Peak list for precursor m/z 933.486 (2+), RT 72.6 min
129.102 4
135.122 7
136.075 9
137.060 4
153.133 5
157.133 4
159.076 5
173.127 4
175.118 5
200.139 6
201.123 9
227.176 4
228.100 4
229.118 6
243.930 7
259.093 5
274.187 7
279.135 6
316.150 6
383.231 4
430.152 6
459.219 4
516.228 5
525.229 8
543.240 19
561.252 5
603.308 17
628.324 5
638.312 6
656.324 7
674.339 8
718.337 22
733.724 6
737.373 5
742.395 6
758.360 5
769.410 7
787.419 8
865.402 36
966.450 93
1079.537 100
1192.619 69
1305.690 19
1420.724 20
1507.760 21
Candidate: LSGTSDLLLTFDEAEVR (very likely, 90%)
Calculated mass: 1864.9418 Da | Matched intensity: 81% | Cleavages seen: 12 of 16 | Protein: Vinculin (VCL, P18206) | Organism: Homo sapiens | Observed mass: 1864.957 Da
Ion assignments:
159.076	int(GT)
173.127	a2
175.118	y1
201.123	b2
227.176	int(LL)
229.118	int(DL)
274.187	y2
316.150	int(SDL)
543.240	b6-H2O
561.252	b6
603.308	y5
656.324	b7-H2O
674.339	b7
718.337	y6
769.410	b8-H2O
787.419	b8
865.402	y7
966.450	y8
1079.537	y9
1192.619	y10
1305.690	y11
1420.724	y12
1507.760	y13

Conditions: organism=Homo sapiens. Experimental condition: strain: HCA2-hTert; material: primary fibroblasts; genotype: ATG7 knockout; treatment: heavy SILAC labeling (13C6 Arg, 13C6 Lys); time: 6 days of labeling; medium: SILAC MEM with 15% dialyzed FBS; setting: confluent quiescent culture. Fragmented by HCD.